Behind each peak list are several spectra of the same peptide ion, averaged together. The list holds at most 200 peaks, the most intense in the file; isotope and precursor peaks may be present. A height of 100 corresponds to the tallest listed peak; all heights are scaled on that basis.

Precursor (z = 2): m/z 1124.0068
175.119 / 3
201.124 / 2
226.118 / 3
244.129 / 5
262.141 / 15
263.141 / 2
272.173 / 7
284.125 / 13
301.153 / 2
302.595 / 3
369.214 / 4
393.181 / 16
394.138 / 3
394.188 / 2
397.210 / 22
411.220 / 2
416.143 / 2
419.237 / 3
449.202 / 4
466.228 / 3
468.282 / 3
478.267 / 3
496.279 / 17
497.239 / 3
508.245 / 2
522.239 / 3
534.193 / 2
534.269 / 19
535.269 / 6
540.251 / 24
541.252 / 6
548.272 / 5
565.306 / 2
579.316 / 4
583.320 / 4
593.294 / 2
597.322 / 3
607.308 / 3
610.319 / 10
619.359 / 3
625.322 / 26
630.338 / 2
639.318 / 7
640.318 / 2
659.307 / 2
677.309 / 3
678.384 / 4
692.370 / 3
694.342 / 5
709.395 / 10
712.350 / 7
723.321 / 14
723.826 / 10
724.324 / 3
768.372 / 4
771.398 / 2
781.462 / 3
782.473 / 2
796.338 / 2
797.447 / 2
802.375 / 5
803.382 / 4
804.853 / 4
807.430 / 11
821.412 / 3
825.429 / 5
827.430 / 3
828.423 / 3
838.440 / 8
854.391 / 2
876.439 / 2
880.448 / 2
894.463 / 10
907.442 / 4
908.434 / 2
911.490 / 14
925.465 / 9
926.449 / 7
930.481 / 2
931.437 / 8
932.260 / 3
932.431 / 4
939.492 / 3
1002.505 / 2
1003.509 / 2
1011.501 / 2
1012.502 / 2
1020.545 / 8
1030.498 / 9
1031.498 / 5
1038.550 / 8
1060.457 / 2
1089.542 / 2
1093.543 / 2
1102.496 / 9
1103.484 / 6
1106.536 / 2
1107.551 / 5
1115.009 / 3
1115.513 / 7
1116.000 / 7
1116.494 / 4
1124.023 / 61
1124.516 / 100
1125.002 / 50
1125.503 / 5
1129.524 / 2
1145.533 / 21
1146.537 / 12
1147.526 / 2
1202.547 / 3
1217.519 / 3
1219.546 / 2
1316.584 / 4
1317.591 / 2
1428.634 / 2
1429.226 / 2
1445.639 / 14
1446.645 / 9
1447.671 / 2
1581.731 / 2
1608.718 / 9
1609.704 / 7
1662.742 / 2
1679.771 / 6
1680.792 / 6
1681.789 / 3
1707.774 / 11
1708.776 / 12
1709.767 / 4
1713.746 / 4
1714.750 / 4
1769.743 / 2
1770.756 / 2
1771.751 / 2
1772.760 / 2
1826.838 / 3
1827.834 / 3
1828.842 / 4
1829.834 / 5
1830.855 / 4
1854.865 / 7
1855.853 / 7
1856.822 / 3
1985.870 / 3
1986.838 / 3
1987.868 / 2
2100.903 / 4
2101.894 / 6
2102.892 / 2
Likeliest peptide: RYVDFSYVDGNEYVFMDK
Estimated confidence: 99%
Modifications: none
Formula: C103H143N23O32S
Explained intensity: 65%
Bond coverage: 14 of 17
Organism: Escherichia coli
Stretches of unproven order: R1-V3, F5-S6
Assigned peaks: [(244.129, "y2-H2O"), (262.141, "y2"), (263.141, "YV internal"), (393.181, "y3"), (394.138, "FMD internal"), (394.188, "y3 iso1"), (416.143, "DGNE internal"), (419.237, "b3"), (449.202, "VDFS internal"), (497.239, "FSYV internal"), (522.239, "y4-H2O"), (534.269, "b4"), (535.269, "b4 iso1"), (540.251, "y4"), (541.252, "YVFM internal"), (639.318, "y5"), (640.318, "y5 iso1"), (723.321, "b12²⁺"), (723.826, "b12²⁺ iso1"), (724.324, "b12²⁺ iso2"), (768.372, "b6"), (796.338, "b13-NH3²⁺"), (802.375, "y6"), (803.382, "y6 iso1"), (804.853, "b13²⁺"), (854.391, "b14²⁺"), (931.437, "b7"), (932.431, "b7 iso1"), (1002.505, "a8"), (1003.509, "a8 iso1"), (1012.502, "b8-H2O"), (1030.498, "b8"), (1031.498, "b8 iso1"), (1102.496, "y9"), (1103.484, "y9 iso1"), (1115.009, "precursor-H2O²⁺"), (1115.513, "precursor-NH3²⁺"), (1116.000, "precursor-NH3²⁺ iso1"), (1116.494, "precursor-NH3²⁺ iso2"), (1124.023, "precursor²⁺"), (1124.516, "precursor²⁺ iso1"), (1125.002, "precursor²⁺ iso2"), (1125.503, "precursor²⁺ iso3"), (1145.533, "b9"), (1146.537, "b9 iso1"), (1147.526, "b9 iso2"), (1202.547, "b10"), (1217.519, "y10"), (1316.584, "b11"), (1317.591, "b11 iso1"), (1428.634, "b12-NH3"), (1445.639, "b12"), (1446.645, "b12 iso1"), (1447.671, "b12 iso2"), (1608.718, "b13"), (1609.704, "b13 iso1"), (1679.771, "a14"), (1680.792, "a14 iso1"), (1681.789, "a14 iso2"), (1707.774, "b14"), (1708.776, "b14 iso1"), (1709.767, "b14 iso2"), (1713.746, "y14"), (1714.750, "y14 iso1"), (1826.838, "a15"), (1827.834, "a15 iso1"), (1828.842, "a15 iso2"), (1829.834, "a15 iso3"), (1854.865, "b15"), (1855.853, "b15 iso1"), (1985.870, "b16"), (2100.903, "b17"), (2101.894, "b17 iso1"), (2102.892, "b17 iso2")]

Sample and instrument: Species of origin: Escherichia coli. Precursors were fragmented using HCD.